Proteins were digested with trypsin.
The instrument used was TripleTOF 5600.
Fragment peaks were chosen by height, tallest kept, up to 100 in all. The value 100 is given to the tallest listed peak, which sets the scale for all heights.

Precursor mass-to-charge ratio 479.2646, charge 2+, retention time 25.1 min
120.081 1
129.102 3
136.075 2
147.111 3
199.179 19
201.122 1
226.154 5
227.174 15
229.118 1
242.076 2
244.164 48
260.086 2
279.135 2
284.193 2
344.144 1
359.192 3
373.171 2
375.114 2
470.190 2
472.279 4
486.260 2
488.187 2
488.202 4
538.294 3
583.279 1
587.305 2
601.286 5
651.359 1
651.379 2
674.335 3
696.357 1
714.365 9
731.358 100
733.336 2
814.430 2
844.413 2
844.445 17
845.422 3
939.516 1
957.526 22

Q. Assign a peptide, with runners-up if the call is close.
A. LLGSDIDPK, 0.99

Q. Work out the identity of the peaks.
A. y1 147.111; y2 244.164; y3 359.192; y4 472.279; y5 587.305; y6 674.335; y7 731.358; y8 844.445; b2 227.174; b3 284.193; b5 486.260; b7 714.365; y1-H2O 129.102; y2-H2O 226.154; b7-H2O 696.357; a2 199.179; precursor 957.526; internal-DI-CO 201.122; internal-DI 229.118; internal-GSD-H2O 242.076; internal-GSD 260.086; internal-DID 344.144; internal-LGSD 373.171

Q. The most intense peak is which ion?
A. The peak at m/z 731.358 comes from y7, that is, the last 7 residues (GSDIDPK), charge 1+.

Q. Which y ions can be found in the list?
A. y1, y2, y3, y4, y5, y6, y7 and y8.

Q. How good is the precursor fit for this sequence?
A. Calc. m/z 479.2662, error -3.4 ppm.